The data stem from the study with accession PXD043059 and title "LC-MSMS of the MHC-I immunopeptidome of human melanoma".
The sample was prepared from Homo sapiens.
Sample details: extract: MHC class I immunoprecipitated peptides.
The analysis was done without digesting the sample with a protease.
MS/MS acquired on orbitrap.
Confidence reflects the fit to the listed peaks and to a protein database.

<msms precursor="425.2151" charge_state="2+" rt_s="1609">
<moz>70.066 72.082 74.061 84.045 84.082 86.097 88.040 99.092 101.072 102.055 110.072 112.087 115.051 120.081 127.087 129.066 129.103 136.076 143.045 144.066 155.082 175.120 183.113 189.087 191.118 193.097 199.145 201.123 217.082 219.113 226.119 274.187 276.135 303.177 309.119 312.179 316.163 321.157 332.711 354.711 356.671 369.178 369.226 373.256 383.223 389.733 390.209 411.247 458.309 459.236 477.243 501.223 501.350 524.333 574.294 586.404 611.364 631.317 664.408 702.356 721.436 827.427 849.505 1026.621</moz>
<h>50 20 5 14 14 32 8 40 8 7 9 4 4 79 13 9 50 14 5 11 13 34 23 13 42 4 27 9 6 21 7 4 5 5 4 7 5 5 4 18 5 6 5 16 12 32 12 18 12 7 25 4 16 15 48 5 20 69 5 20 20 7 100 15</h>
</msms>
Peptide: FAGPSSAGR (confident, 99%)
Chemical formula: C36H56N12O12
Precursor mass error: +1.9 ppm
Share of listed intensity explained: 38%
Bonds covered: 7 of 8
Residues whose order the peaks leave open: A7-G8
Fragment matches: y1 (175.12), y3 (303.18), y4 (390.21), y5 (477.24), y6 (574.29), y7 (631.32), y7²⁺ (316.16), y8 (702.36), b2 (219.11), b3 (276.14), y5-H2O (459.24), a2 (191.12), int. AGP (226.12), P immonium (70.07), R-NH3 immonium (112.09), F immonium (120.08)